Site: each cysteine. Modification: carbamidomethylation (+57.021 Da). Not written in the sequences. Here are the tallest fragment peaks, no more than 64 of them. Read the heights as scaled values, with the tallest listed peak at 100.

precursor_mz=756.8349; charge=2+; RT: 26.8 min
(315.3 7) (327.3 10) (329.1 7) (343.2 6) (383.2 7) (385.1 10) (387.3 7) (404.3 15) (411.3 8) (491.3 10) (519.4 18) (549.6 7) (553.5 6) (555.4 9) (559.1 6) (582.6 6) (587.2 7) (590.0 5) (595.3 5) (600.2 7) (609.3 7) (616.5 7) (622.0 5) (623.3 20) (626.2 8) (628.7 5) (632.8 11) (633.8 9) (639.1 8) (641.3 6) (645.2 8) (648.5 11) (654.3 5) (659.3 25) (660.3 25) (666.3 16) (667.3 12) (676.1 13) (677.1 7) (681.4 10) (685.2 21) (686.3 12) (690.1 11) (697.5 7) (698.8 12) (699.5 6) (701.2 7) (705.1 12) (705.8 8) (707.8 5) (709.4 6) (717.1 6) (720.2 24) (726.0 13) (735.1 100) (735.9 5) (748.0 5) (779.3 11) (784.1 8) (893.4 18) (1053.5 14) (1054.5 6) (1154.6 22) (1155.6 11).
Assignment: VMQTCNLFDCPK
Posterior probability: 0.99
Mods: only the fixed ones | Molecular formula: C63H101N17O20S3 | Monoisotopic mass: 1511.6571 Da | Matched intensity: 19% | Bond coverage: 7 of 11 | From protein: ADAMTS-like protein 3 (ADAMTSL3, P82987) | Measured neutral mass: 1511.655 Da | Order not shown by the fragments: V1-Q3, C10-K12
Peak labels: 404.3 -> y3, 519.4 -> y4, 666.3 -> y5, 779.3 -> y6, 893.4 -> y7, 1053.5 -> y8, 1154.6 -> y9, 387.3 -> y3-NH3, 748.0 -> p-H2O 2+, 1054.5 -> y8 M+1, 1155.6 -> y9 M+1

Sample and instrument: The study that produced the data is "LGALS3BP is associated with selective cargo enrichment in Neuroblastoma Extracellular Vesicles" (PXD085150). The biological source of the sample is Homo sapiens. Recorded for this sample: strain: hNB (patient-derived neuroblastoma cell line); health: neuroblastoma; genotype: control (lacking LGALS3BP); material: extracellular vesicles. Proteins were subjected to digestion with trypsin. The instrument in this experiment was LTQ Orbitrap Elite. MS2 resolution: low (0.5 m/z tolerance).